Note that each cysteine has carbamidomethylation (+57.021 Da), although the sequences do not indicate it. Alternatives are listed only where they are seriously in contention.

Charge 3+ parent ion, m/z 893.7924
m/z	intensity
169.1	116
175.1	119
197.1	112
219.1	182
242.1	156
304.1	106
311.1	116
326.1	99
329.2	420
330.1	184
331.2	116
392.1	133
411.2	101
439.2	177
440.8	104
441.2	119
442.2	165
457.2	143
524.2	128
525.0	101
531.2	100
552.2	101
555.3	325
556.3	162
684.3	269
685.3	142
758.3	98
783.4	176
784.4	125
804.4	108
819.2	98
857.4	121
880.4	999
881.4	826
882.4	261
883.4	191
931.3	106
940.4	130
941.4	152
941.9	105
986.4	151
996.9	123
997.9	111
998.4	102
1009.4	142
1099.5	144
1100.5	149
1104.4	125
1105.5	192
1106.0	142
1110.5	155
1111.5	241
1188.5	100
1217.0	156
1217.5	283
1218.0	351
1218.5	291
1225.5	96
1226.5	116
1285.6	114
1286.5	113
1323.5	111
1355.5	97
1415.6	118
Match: VFGPASQLGVSLFEDTEPVELLPGR and a sodium ion in place of a proton (+21.982 Da), position not fixed by the fragments
Estimated probability: 0.90
Alternatives: -
Taxon: Trichodesmium erythraeum
Labelled peaks:
175.1 → y1
329.2 → y3
442.2 → y4
555.3 → y5
684.3 → y6
783.4 → y7
880.4 → y8
440.8 → y8(2+)
1009.4 → y9
1110.5 → y10
1225.5 → y11
996.9 → y18(2+)
1104.4 → y20(2+)
1188.5 → y22(2+)
1217.5 → y23(2+)
304.1 → b3
857.4 → b9
998.4 → b19(2+)
311.1 → y3-H2O
1285.6 → b13-H2O
219.1 → a2
531.2 → a6
685.3 → y6+i
1286.5 → b13-H2O+i

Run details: The biological source of the sample is Trichodesmium erythraeum IMS101. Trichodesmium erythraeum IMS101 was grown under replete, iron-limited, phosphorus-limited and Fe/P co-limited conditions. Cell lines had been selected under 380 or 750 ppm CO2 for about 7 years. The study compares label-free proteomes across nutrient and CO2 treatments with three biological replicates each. The sample: strain: IMS101. Cleaved with trypsin. Source instrument: Orbitrap Fusion. MS2 resolution: low (0.5 m/z tolerance).